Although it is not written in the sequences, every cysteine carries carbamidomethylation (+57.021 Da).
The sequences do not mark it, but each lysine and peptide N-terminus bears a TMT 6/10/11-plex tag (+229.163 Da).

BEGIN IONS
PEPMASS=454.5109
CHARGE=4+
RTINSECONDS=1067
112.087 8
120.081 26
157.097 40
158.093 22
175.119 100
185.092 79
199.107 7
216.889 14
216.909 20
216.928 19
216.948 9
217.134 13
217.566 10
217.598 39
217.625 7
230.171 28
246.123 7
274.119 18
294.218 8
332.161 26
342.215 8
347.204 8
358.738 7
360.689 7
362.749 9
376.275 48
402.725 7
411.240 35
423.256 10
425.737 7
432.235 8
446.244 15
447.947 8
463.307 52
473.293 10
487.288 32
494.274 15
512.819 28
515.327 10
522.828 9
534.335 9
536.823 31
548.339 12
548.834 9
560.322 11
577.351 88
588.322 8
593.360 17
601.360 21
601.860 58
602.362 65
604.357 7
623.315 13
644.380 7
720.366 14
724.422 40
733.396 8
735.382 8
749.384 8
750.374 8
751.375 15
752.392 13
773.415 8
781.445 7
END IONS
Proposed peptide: KHVSNAPEFATR
Match probability: 0.90
Mass error: -3.3 ppm; Backbone bonds with an ion: 8 of 11; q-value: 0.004; Order not fixed by the main ion series: V3-N5, A10-T11
What each peak is:
- R-NH3 immonium, 112.087
- F immonium, 120.081
- y1-NH3+, 158.093
- y1+, 175.119
- tag ion, 230.171
- b1++, 294.218
- b5+++, 342.215
- y3+, 347.204
- y6++, 360.689
- b2++, 362.749
- y4+, 494.274
- b5++, 512.819
- b6++, 548.339
- y5+, 623.315
- y6+, 720.366

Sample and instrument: Taxon: Rattus norvegicus. Conditions of this sample: material: adenohypophysis; multiplexed conditions: negative control and GnRH (gonadorelin) treated. Proteolysis: trypsin. Mass spectrometer: Q Exactive HF. Fragmentation method: HCD.